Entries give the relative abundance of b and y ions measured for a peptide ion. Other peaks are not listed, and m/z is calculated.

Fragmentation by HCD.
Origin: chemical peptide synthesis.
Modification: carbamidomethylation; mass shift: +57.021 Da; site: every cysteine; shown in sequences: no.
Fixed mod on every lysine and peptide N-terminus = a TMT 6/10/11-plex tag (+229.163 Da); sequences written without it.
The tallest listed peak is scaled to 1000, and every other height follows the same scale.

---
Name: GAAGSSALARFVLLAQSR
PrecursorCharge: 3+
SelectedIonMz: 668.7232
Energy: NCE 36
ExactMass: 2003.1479
ions:
- [120.081, 690, "imm. F"]
- [175.119, 1000, "y(1)"]
- [262.151, 160, "y(2)"]
- [287.192, 210, "b(1)"]
- [358.229, 250, "b(2)"]
- [390.210, 130, "y(3)"]
- [429.266, 240, "b(3)"]
- [461.247, 250, "y(4)"]
- [486.287, 210, "b(4)"]
- [536.309, 370, "b(10)^2"]
- [545.330, 110, "y(9)^2"]
- [573.319, 280, "b(5)"]
- [574.331, 360, "y(5)"]
- [580.849, 40, "y(10)^2"]
- [609.843, 250, "b(11)^2"]
- [637.391, 60, "y(11)^2"]
- [659.377, 510, "b(12)^2"]
- [660.351, 580, "b(6)"]
- [672.909, 50, "y(12)^2"]

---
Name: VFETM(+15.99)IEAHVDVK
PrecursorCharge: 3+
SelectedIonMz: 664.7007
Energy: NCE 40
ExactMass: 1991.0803
ions:
- [329.239, 300, "b(1)"]
- [376.276, 610, "y(1)"]
- [413.753, 160, "y(5)^2"]
- [449.271, 30, "y(6)^2"]
- [475.344, 870, "y(2)"]
- [476.307, 160, "b(2)"]
- [513.793, 20, "y(7)^2"]
- [590.371, 1000, "y(3)"]
- [605.350, 380, "b(3)"]
- [652.331, 20, "b(9)^2"]
- [689.440, 680, "y(4)"]
- [706.397, 490, "b(4)"]
- [826.498, 190, "y(5)"]
- [853.433, 300, "b(5)"]
- [897.536, 90, "y(6)"]
- [966.517, 50, "b(6)"]
- [1026.578, 50, "y(7)"]
- [1095.559, 80, "b(7)"]
- [1166.596, 60, "b(8)"]

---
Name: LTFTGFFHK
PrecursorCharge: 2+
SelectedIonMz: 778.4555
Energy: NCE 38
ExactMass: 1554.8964
ions:
- [343.254, 770, "b(1)"]
- [376.276, 1000, "y(1)"]
- [444.302, 380, "b(2)"]
- [513.335, 640, "y(2)"]
- [591.370, 210, "b(3)"]
- [660.403, 250, "y(3)"]
- [692.418, 150, "b(4)"]
- [749.440, 270, "b(5)"]
- [807.471, 100, "y(4)"]
- [864.493, 200, "y(5)"]
- [896.508, 320, "b(6)"]
- [965.541, 190, "y(6)"]
- [1043.576, 200, "b(7)"]
- [1112.609, 100, "y(7)"]
- [1180.635, 70, "b(8)"]
- [1213.657, 200, "y(8)"]

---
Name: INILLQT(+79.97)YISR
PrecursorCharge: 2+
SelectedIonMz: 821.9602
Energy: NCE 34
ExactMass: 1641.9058
ions:
- [175.119, 570, "y(1)"]
- [262.151, 390, "y(2)"]
- [343.254, 1000, "b(1)"]
- [375.235, 240, "y(3)"]
- [457.297, 700, "b(2)"]
- [538.298, 790, "y(4)"]
- [570.381, 640, "b(3)"]
- [683.465, 920, "b(4)"]
- [796.549, 690, "b(5)"]
- [924.608, 260, "b(6)"]
- [960.455, 20, "y(7)"]
- [1073.539, 30, "y(8)"]
- [1300.666, 50, "y(10)"]
- [1381.769, 20, "b(9)"]

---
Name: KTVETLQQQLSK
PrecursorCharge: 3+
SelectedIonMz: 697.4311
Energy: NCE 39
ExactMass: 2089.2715
ions:
- [232.158, 20, "y(2)^2"]
- [294.218, 70, "b(1)^2"]
- [344.742, 210, "b(2)^2"]
- [376.276, 470, "y(1)"]
- [394.276, 210, "b(3)^2"]
- [458.797, 860, "b(4)^2"]
- [463.308, 1000, "y(2)"]
- [509.321, 920, "b(5)^2"]
- [565.863, 380, "b(6)^2"]
- [576.392, 510, "y(3)"]
- [587.428, 100, "b(1)"]
- [629.892, 400, "b(7)^2"]
- [688.476, 60, "b(2)"]
- [693.922, 180, "b(8)^2"]
- [704.450, 230, "y(4)"]
- [757.951, 60, "b(9)^2"]
- [787.544, 50, "b(3)"]
- [814.493, 40, "b(10)^2"]
- [832.509, 130, "y(5)"]
- [916.587, 110, "b(4)"]
- [960.568, 60, "y(6)"]
- [1017.634, 110, "b(5)"]
- [1073.652, 20, "y(7)"]
- [1130.719, 70, "b(6)"]
- [1174.699, 10, "y(8)"]
- [1258.777, 40, "b(7)"]

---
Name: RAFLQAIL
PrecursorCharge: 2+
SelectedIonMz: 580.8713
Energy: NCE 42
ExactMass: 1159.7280
ions:
- [132.102, 40, "y(1)"]
- [245.186, 40, "y(2)"]
- [359.234, 100, "b(4)^2"]
- [386.271, 40, "b(1)"]
- [423.263, 1000, "b(5)^2"]
- [457.308, 20, "b(2)"]
- [458.782, 280, "b(6)^2"]
- [515.324, 30, "b(7)^2"]
- [604.377, 50, "b(3)"]
- [717.461, 120, "b(4)"]
- [845.519, 230, "b(5)"]
- [916.557, 130, "b(6)"]

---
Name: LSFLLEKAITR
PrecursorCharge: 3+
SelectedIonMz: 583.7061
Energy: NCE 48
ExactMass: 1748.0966
ions:
- [175.119, 1000, "y(1)"]
- [276.167, 190, "y(2)"]
- [343.254, 460, "b(1)"]
- [389.251, 110, "y(3)"]
- [409.276, 140, "y(5)^2"]
- [430.286, 700, "b(2)"]
- [460.288, 200, "y(4)"]
- [473.798, 40, "y(6)^2"]
- [530.340, 70, "y(7)^2"]
- [577.355, 840, "b(3)"]
- [586.882, 60, "y(8)^2"]
- [645.415, 450, "b(7)^2"]
- [660.416, 190, "y(9)^2"]
- [680.934, 210, "b(8)^2"]
- [690.439, 660, "b(4)"]
- [703.932, 180, "y(10)^2"]
- [737.476, 30, "b(9)^2"]
- [788.000, 60, "b(10)^2"]
- [803.523, 280, "b(5)"]
- [817.546, 110, "y(5)"]
- [932.565, 200, "b(6)"]
- [946.588, 110, "y(6)"]
- [1059.672, 130, "y(7)"]
- [1172.756, 70, "y(8)"]
- [1406.857, 50, "y(10)"]